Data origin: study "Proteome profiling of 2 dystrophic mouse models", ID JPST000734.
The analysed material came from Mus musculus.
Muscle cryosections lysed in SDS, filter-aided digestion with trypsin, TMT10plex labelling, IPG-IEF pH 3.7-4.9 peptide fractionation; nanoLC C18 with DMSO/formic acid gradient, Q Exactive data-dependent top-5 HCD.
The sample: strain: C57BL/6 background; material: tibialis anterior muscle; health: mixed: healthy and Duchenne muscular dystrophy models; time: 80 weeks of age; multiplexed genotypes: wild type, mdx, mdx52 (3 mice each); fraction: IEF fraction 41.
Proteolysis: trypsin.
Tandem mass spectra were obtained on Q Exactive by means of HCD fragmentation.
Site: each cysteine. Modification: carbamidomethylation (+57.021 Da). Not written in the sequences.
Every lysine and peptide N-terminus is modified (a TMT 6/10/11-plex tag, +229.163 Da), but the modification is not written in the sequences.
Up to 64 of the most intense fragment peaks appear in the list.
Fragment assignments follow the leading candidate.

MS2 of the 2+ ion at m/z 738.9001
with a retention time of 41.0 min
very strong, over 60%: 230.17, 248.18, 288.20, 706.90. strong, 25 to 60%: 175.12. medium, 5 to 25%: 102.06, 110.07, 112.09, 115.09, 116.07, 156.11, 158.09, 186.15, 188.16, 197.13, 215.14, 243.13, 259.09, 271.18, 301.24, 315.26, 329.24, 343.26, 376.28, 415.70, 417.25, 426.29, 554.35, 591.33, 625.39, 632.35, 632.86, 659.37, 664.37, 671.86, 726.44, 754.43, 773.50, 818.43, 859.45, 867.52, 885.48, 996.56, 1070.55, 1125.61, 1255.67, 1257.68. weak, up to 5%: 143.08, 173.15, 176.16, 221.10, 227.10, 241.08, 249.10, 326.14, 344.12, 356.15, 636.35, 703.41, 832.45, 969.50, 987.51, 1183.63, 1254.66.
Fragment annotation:
mz,ion
175.12,y1+
288.20,y2+
417.25,y3+
659.37,y5+
859.45,y7+
987.51,y8+
343.26,b1+
818.43,b5+
158.09,y1-NH3+
271.18,y2-NH3+
969.50,y8-H2O+
1070.55,y9-CH4SO+
426.29,b2-CH4SO+
554.35,b3-CH4SO+
625.39,b4-CH4SO+
754.43,b5-CH4SO+
867.52,b6-CH4SO+
996.56,b7-CH4SO+
1125.61,b8-CH4SO+
315.26,a1+
706.90,p-CH4SO++
102.06,E immonium
112.09,R-NH3 immonium
230.17,intact tag
Peptide matches: {"LM(+15.99)QAEIEELR": "secure"}
Modified residues: oxidation on M2
Molecular formula: C60[13C]4H110N15[15N]O21S
Monoisotopic mass: 1475.7857 Da
Mass error: -0.0 ppm
Measured neutral mass: 1475.786 Da